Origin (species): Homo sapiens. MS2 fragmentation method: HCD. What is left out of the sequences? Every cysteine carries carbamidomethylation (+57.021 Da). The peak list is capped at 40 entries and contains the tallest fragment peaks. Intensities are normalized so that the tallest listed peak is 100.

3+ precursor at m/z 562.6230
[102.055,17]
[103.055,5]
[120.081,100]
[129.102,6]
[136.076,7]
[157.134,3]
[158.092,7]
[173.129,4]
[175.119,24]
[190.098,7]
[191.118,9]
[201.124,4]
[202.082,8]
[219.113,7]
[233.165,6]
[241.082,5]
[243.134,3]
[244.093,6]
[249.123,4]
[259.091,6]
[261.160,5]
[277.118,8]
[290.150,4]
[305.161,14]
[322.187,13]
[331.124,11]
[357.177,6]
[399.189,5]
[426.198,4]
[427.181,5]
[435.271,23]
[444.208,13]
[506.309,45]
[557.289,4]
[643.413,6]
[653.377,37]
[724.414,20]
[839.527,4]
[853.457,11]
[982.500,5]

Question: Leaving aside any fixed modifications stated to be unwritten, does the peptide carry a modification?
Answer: No, none.

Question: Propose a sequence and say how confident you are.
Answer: ISNELFEEAFAIFR
Confidence: secure

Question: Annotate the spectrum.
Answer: 175.119 is y1, 322.187 is y2, 435.271 is y3, 506.309 is y4, 653.377 is y5, 724.414 is y6, 853.457 is y7, 982.500 is y8, 201.124 is b2, 444.208 is b4, 557.289 is b5, 158.092 is y1-NH3, 305.161 is y2-NH3, 426.198 is b4-H2O, 427.181 is b4-NH3, 173.129 is a2, 191.118 is internal AF-CO, 202.082 is internal SN, 219.113 is internal AF, 233.165 is internal LF-CO, 241.082 is internal EE-H2O, 243.134 is internal EL, 244.093 is internal NE, 249.123 is internal FE-CO, 259.091 is internal EE, 261.160 is internal LF, 277.118 is internal FE, 290.150 is internal AFA, 331.124 is internal SNE, 357.177 is internal NEL, 102.055 is Imm-E, 120.081 is Imm-F